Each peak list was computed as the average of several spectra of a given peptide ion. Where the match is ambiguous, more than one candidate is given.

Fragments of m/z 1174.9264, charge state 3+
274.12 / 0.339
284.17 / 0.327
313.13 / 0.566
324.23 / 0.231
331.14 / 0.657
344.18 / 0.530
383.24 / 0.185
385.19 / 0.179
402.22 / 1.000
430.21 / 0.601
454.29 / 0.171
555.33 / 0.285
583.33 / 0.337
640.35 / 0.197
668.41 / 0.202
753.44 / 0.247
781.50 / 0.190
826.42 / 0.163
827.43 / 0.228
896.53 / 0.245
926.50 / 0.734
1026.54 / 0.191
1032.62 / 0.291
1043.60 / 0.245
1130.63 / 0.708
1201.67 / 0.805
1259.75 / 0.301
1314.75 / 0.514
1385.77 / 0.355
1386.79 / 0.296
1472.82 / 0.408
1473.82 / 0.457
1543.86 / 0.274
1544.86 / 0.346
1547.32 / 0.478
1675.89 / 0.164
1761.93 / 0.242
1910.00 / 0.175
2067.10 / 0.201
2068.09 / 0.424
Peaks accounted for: {"284.17": "y2", "383.24": "y3", "454.29": "y4", "555.33": "y5", "668.41": "y6", "781.50": "y7", "896.53": "y8", "1043.60": "y9", "1130.63": "y10", "1201.67": "y11", "1314.75": "y12", "1472.82": "y14", "1543.86": "y15", "1761.93": "y17", "2067.10": "y20", "274.12": "b2", "331.14": "b3", "430.21": "b4", "640.35": "b6", "753.44": "b7", "313.13": "b3-18", "402.22": "a4", "324.23": "int. PII", "1473.82": "y14 13C", "1544.86": "y15 13C", "2068.09": "y20 13C"}
Match: WSGVPIIAAN(deam)MDTVGTFSMASALASFDILTAVHK (prob. 99%)
PTMs: deamidation on N10 | Chemical formula: C159H248N38O48S2 | Calculated monoisotopic mass: 3521.7575 Da | Matched intensity: 69% | Residues the ladder does not order: W1-S2, P5-I6, A8-V14, G15-F17, S18-M19, S21-A22, H33-K34

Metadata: Species of origin: Escherichia coli. Spectra were acquired by HCD fragmentation.